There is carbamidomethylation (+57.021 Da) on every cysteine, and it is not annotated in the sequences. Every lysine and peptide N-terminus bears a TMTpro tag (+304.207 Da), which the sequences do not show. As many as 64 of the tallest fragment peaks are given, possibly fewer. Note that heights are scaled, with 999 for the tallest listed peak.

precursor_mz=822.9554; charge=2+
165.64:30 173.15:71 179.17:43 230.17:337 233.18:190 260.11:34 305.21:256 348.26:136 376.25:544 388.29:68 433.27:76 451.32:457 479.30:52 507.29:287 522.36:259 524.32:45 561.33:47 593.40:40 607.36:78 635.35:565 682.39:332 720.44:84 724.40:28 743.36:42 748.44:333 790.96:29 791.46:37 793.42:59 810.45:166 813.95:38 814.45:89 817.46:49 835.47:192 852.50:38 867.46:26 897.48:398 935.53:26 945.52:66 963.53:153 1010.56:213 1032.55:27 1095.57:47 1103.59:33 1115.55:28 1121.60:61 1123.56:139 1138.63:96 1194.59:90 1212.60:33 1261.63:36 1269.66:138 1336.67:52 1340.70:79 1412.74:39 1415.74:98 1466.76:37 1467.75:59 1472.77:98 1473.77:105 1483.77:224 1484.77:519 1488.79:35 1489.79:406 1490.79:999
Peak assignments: {"451.32": "y1 +K", "522.36": "y2 +A", "682.39": "y3 +C", "810.45": "y4 +Q", "897.48": "y5 +S", "1010.56": "y6 +L", "1138.63": "y7 +Q", "1269.66": "y8 +M", "376.25": "b1 +A", "507.29": "b2 +M", "635.35": "b3 +Q", "748.44": "b4 +L", "835.47": "b5 +S", "963.53": "b6 +Q", "1123.56": "b7 +C", "1194.59": "b8 +A", "793.42": "y4-NH3", "1121.60": "y7-NH3", "817.46": "b5-H2O", "945.52": "b6-H2O", "348.26": "a1", "479.30": "a2", "607.36": "a3", "720.44": "a4", "935.53": "a6", "1095.57": "a7", "813.95": "precursor-H2O 2+", "814.45": "precursor-NH3 2+", "260.11": "MQ internal", "305.21": "intact tag"}
Candidates:
* AMQLSQCAK, 99%
Mods: only the fixed ones
Chemical formula: C57[13C]14H123N15[15N]4O20S2
Calculated monoisotopic mass: 1643.8984 Da
Cleavages seen: 8 of 8
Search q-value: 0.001
Cleavage: one end was not made by the enzyme
Order not shown by the fragments: none

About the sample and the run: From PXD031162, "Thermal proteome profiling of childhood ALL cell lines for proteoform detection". The sample material stems from Homo sapiens. Conditions of this sample: material: cells; health: childhood B cell precursor acute lymphoblastic leukemia; extract: soluble protein after heat treatment; fraction: 56. Proteins were digested with trypsin. MS/MS on Q Exactive HF, fragmentation by HCD.